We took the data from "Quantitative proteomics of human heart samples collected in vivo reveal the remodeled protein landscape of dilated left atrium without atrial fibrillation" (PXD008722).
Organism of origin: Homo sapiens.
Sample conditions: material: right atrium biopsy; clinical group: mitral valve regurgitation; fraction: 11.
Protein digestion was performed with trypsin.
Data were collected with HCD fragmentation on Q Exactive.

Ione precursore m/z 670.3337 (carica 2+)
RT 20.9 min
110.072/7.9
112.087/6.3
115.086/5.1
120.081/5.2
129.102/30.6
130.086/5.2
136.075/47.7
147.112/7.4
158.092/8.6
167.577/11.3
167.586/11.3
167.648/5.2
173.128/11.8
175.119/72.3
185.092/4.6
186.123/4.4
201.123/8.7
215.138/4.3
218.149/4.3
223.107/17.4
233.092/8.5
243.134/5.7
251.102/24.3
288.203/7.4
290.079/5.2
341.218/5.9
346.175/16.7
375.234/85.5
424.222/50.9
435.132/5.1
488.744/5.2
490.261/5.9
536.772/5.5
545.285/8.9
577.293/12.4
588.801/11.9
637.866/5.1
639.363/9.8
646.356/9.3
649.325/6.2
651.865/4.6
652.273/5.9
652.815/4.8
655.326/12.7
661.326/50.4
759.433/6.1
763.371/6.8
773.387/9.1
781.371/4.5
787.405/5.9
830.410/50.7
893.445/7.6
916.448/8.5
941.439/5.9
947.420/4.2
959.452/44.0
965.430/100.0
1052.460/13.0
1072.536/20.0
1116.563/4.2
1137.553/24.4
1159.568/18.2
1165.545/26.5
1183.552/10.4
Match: YSLEGGRSDSLR - firm, 99%
PTMs: none
Formula: C55H90N18O21
Calculated mass: 1338.6528 Da
Error: +0.0 ppm
Share of listed intensity explained: 77%
Bonds covered: 9 of 11
Species: Homo sapiens
Residues whose order the peaks leave open: G5-R7
Ion assignments:
* 175.119 = y1
* 288.203 = y2
* 375.234 = y3
* 490.261 = y4
* 577.293 = y5
* 424.222 = y8++
* 488.744 = y9++
* 545.285 = y10++
* 588.801 = y11++
* 251.102 = b2
* 763.371 = b7
* 965.430 = b9
* 1052.460 = b10
* 1165.545 = b11
* 158.092 = y1-NH3
* 773.387 = y7-NH3
* 830.410 = y8-NH3
* 959.452 = y9-NH3
* 1072.536 = y10-NH3
* 536.772 = y10-NH3++
* 1159.568 = y11-NH3
* 233.092 = b2-H2O
* 346.175 = b3-H2O
* 947.420 = b9-H2O
* 223.107 = a2
* 1137.553 = a11
* 661.326 = parent-H2O++
* 173.128 = internal-SL-CO
* 201.123 = internal-SL
* 215.138 = internal-LE-CO
* 243.134 = internal-LE
* 112.087 = imm. R-NH3
* 136.075 = imm. Y